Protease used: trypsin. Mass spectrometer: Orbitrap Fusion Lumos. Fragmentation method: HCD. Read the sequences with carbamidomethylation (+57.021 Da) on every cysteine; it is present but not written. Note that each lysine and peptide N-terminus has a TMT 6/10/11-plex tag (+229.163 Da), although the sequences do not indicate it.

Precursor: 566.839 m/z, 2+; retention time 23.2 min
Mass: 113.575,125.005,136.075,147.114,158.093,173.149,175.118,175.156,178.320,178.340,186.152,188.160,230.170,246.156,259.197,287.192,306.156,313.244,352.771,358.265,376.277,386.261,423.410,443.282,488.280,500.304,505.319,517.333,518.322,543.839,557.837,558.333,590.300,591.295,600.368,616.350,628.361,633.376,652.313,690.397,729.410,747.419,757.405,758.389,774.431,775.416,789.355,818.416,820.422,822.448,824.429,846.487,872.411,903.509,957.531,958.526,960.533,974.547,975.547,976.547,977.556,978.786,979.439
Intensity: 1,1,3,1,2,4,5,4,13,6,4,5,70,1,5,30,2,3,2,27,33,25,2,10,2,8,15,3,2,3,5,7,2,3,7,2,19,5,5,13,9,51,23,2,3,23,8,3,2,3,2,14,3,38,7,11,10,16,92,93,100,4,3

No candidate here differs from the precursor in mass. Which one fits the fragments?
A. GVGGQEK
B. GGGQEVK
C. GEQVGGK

The answer is GVGGQEK, option A. Counting the matched b and y ions gives 12 for A, 4 for B and 4 for C.

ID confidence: 99%
Peak identities:
  230.170 tag ion
  259.197 a1
  287.192 b1
  358.265 a2
  376.277 y1
  386.261 b2
  443.282 b3
  500.304 b4
  505.319 y2
  557.837 p-H2O^2
  558.333 p-H2O^2 13C
  600.368 a5
  616.350 y3-NH3
  628.361 b5
  633.376 y3
  690.397 y4
  729.410 y5-H2O
  747.419 y5
  757.405 b6
  846.487 y6